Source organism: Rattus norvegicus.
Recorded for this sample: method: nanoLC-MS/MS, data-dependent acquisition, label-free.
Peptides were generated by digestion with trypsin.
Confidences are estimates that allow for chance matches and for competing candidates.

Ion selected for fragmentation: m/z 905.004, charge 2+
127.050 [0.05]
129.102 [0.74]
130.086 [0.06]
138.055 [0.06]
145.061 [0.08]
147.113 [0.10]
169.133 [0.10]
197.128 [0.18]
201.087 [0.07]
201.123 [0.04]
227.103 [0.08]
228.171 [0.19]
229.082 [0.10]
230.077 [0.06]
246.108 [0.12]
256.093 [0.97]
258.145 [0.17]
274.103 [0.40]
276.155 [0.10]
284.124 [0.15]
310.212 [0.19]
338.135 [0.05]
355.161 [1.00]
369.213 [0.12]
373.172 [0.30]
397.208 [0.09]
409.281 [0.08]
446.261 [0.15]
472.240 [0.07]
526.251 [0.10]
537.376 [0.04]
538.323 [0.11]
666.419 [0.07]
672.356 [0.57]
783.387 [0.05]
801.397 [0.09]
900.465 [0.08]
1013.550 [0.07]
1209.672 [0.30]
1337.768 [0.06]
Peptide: [Carbamidomethyl]-DTVVKPVIVEPEGIEK, probability 65%; alternatively D[Carbamidomethyl]TVVKPVIVEPEGIEK, probability 5%
Measured neutral mass: 1807.993 Da
Peak identities (top candidate):
127.050 [0.05] ?
129.102 [0.74] y1-H2O
130.086 [0.06] y1-NH3
138.055 [0.06] ?
145.061 [0.08] a1
147.113 [0.10] y1
169.133 [0.10] internal PV-CO
197.128 [0.18] internal PV
201.087 [0.07] ?
201.123 [0.04] internal TV
227.103 [0.08] internal EP
228.171 [0.19] internal VK
229.082 [0.10] ?
230.077 [0.06] ?
246.108 [0.12] a2
256.093 [0.97] b2-H2O
258.145 [0.17] y2-H2O
274.103 [0.40] b2
276.155 [0.10] y2
284.124 [0.15] internal PEG
310.212 [0.19] internal PVI
338.135 [0.05] ?
355.161 [1.00] b3-H2O
369.213 [0.12] ?
373.172 [0.30] b3
397.208 [0.09] internal PEGI
409.281 [0.08] internal PVIV
446.261 [0.15] y4
472.240 [0.07] b4
526.251 [0.10] internal PEGIE
537.376 [0.04] ?
538.323 [0.11] internal PVIVE
666.419 [0.07] ?
672.356 [0.57] y6
783.387 [0.05] y7-H2O
801.397 [0.09] y7
900.465 [0.08] y8
1013.550 [0.07] y9
1209.672 [0.30] y11
1337.768 [0.06] y12